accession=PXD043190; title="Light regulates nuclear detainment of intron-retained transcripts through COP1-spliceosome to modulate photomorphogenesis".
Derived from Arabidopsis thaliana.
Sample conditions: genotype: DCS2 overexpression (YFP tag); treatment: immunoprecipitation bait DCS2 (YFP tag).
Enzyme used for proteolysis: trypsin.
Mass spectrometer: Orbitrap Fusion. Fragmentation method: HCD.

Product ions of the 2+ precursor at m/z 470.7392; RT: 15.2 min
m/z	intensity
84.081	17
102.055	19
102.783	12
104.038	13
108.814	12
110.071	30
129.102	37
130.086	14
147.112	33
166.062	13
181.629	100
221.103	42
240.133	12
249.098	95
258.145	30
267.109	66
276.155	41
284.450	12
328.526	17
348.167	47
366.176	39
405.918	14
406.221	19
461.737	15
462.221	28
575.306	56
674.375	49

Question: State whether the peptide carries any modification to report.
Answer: None to report.

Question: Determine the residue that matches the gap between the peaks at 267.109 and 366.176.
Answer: Gap of 99.067 observed, consistent with residue mass 99.068 for valine (V).

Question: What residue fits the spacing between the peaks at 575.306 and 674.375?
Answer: Subtraction gives 99.069, which matches the residue mass of valine (V) (99.068).

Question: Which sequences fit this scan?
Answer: EHVLGEEK
P(correct): 99%
Not ruled out: n/a

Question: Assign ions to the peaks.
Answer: immonium K-17 at 84.08; a1 at 102.06; immonium H at 110.07; y1-18 at 129.10; y1-17 at 130.09; y1 at 147.11; b4(2+) at 240.13; b2-18 at 249.10; y2-18 at 258.15; b2 at 267.11; y2 at 276.16; b3-18 at 348.17; b3 at 366.18; y7(2+) at 406.22; precursor-18(2+) at 461.74; y4 at 462.22; y5 at 575.31; y6 at 674.38